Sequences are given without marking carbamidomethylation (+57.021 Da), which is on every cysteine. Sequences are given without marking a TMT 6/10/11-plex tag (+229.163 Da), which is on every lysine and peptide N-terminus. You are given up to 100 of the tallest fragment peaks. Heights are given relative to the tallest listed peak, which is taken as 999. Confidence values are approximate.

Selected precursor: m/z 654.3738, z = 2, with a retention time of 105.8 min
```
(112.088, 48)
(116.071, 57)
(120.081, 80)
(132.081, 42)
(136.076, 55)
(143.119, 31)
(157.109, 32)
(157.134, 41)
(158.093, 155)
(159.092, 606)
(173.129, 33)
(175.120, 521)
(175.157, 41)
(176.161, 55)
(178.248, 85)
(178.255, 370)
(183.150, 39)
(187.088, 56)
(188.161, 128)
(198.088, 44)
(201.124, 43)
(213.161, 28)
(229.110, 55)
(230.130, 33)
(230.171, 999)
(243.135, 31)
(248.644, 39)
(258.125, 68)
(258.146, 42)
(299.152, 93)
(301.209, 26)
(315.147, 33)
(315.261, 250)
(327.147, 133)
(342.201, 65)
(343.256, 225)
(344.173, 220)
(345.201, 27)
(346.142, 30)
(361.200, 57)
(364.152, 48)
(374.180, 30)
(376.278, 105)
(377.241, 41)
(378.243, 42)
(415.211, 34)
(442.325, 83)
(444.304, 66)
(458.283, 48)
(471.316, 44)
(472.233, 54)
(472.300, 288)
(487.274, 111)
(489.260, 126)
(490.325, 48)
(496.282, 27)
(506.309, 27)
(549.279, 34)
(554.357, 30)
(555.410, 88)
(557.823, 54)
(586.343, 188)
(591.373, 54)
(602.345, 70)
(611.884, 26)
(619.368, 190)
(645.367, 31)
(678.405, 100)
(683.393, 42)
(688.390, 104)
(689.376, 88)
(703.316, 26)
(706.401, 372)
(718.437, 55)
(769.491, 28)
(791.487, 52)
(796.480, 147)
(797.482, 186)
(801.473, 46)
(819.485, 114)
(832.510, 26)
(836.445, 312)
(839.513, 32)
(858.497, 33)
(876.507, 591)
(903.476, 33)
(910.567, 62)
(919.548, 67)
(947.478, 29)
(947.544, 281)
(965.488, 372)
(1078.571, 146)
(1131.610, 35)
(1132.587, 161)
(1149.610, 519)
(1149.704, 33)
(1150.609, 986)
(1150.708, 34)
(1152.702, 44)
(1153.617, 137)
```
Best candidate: IEFSIGAWR, very high, 99%
Mass error: +7.2 ppm | Cleavages seen: 8 of 8 | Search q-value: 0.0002 | Order not fixed by the main ion series: none
What each peak is: 112.09 -> R-NH3 immonium; 120.08 -> F immonium; 157.11 -> y1-H2O; 158.09 -> y1-NH3; 159.09 -> W immonium; 173.13 -> int SI-CO; 175.12 -> y1; 201.12 -> int SI; 230.13 -> int AW-CO; 230.17 -> intact tag; 258.13 -> int AW; 258.15 -> int SIG; 315.15 -> int GAW; 315.26 -> a1; 343.26 -> b1; 344.17 -> y2-NH3; 346.14 -> int EFS-H2O; 361.20 -> y2; 364.15 -> int EFS; 415.21 -> y3-NH3; 444.30 -> a2; 472.23 -> y4-NH3; 472.30 -> b2; 489.26 -> y4; 591.37 -> a3; 602.35 -> y5; 619.37 -> b3; 645.37 -> precursor-H2O 2+; 678.41 -> a4; 688.39 -> b4-H2O; 689.38 -> y6; 706.40 -> b4; 791.49 -> a5; 801.47 -> b5-H2O; 819.49 -> b5; 836.45 -> y7; 858.50 -> b6-H2O; 876.51 -> b6; 919.55 -> a7; 947.48 -> y8-H2O; 947.54 -> b7; 965.49 -> y8

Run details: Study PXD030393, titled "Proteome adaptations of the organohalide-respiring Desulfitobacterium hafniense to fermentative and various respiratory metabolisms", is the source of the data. Species sampled: Desulfitobacterium hafniense DCB-2. Sample details: strain: DCB-2; material: cells; extract: OFF-Gel peptide fraction; fraction: 07. Protease used: trypsin. For these measurements the instrument was Orbitrap Fusion Lumos and fragmentation was done by HCD.